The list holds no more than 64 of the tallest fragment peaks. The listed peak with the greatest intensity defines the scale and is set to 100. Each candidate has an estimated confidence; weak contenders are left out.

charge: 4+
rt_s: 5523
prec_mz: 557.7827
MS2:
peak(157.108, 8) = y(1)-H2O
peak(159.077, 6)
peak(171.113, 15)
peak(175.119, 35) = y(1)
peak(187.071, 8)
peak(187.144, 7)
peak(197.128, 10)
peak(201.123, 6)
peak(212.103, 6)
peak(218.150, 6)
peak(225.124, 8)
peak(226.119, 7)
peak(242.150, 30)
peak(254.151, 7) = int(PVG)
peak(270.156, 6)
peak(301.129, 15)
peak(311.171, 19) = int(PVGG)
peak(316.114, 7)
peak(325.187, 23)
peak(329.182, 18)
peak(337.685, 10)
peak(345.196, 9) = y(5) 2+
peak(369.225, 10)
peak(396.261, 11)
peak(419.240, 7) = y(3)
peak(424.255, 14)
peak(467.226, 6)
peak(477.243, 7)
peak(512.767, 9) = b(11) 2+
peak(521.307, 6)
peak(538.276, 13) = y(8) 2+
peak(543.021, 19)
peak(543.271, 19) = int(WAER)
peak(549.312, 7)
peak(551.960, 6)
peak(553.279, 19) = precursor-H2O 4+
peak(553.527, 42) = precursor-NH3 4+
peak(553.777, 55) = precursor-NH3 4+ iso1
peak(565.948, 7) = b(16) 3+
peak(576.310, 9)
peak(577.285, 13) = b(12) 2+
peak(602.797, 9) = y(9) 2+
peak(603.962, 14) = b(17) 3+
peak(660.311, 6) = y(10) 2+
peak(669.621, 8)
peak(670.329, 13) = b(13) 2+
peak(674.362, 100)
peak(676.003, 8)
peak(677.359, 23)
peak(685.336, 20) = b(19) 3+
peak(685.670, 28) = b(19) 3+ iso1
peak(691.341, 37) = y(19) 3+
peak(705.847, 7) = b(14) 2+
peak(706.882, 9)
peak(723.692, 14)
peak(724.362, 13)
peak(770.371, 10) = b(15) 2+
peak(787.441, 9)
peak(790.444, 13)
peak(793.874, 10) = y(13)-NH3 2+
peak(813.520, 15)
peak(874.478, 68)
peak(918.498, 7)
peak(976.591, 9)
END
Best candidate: RPVGGSAGARDEWAERNPFR
Estimated confidence: 99%
Alternative assignments: none close
Modifications: none; Formula: C95H146N34O29; Mass error: +1.0 ppm; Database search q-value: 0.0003; Protein: Serrate RNA effector molecule homolog (Ars2, Q9V9K7); Precursor neutral mass: 2227.102 Da; Residues the ladder does not order: P2-R10, P18-F19

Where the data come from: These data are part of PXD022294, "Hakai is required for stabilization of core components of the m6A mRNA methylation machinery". Taxon: Drosophila melanogaster. Sample details: strain: S2R+; material: cells; genotype: control knockdown (lacZ dsRNA). Proteins were digested with trypsin. These are HCD spectra acquired on Q Exactive Plus.